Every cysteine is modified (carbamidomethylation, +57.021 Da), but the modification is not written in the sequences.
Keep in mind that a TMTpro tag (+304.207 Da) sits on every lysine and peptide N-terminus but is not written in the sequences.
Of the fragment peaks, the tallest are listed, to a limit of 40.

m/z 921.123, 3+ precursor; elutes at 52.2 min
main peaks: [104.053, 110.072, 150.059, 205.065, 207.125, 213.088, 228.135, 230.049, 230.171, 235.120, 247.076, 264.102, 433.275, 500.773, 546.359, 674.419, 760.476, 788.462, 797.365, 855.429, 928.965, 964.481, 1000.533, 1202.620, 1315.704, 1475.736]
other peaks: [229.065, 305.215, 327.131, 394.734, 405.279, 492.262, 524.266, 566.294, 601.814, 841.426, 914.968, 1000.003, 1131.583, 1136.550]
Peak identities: 150.06 y1 +M, 264.10 y2 +N, 433.28 b1 +Q, 546.36 b2 +L, 674.42 b3 +Q, 788.46 b4 +N, 1131.58 b7 +PDM, 1202.62 b8 +A, 1315.70 b9 +L, 1475.74 b10 +C, 855.43 b12++ +PH, 928.97 b13++ +F, 964.48 b14++ +A, 1000.00 b15++ +A, 1136.55 b18++ +SEG, 247.08 y2-NH3, 405.28 a1, 207.13 int(PH-CO), 213.09 int(PD), 228.14 int(IN), 235.12 int(PH), 327.13 int(NPD), 524.27 int(PHFAA), 104.05 immonium M, 110.07 immonium H, 305.22 whole tag
Best candidate: QLQNPDMALCPHFAASEGLINM - 99%
Calculated monoisotopic mass: 2760.3358 Da | Explained intensity: 75% | Bond coverage: 15 of 21 | Source protein: ELMO domain-containing protein 1 (Elmod1, Q3V1U8) | Protein positions: 305-326 | Species: Mus musculus | Measured neutral mass: 2760.347 Da

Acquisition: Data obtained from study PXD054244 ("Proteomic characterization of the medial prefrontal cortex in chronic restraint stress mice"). Species of origin: Mus musculus. The digest was prepared with trypsin. Acquired on Orbitrap Fusion Lumos.